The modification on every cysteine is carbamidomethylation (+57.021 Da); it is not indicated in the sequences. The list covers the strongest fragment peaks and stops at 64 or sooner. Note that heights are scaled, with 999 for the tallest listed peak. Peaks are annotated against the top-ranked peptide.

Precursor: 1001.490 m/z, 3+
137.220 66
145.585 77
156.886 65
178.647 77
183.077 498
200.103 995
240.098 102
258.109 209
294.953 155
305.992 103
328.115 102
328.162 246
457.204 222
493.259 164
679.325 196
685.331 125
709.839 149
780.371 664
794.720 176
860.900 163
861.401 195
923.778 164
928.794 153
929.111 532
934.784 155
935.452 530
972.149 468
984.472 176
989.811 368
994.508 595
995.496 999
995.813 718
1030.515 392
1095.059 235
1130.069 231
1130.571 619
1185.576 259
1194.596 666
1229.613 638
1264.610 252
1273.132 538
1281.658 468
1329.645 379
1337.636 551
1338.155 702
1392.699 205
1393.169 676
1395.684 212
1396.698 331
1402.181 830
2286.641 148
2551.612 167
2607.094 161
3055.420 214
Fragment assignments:
- 493.259: y(5)+
- 679.325: y(7)+
- 780.371: y(8)+
- 994.508: y(10)+
- 1281.658: y(13)+
- 1395.684: y(14)+
- 1130.069: y(22)++
- 1229.613: y(24)++
- 1273.132: y(25)++
- 1337.636: y(26)++
- 934.784: y(27)+++
- 200.103: b(2)+
- 328.162: b(3)+
- 457.204: b(4)+
- 860.900: b(16)++
- 1264.610: y(13)-NH3+
- 1185.576: y(23)-NH3++
- 1392.699: y(27)-H2O++
- 1393.169: y(27)-NH3++
- 183.077: b(2)-NH3+
- 995.496: precursor-NH3+++
- 240.098: internal-QE-H2O
- 258.109: internal-QE
- 861.401: b(16)++ iso1
- 1130.571: y(22)++ iso1
- 1396.698: y(14)+ iso1
Rank 1: AQQESAQAENHLNGKNSSLTLTGETSSAK isolated at M+1 (fair, 80%)

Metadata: This sample is of Homo sapiens origin. Proteolysis was carried out with trypsin. How were the ions fragmented? By HCD.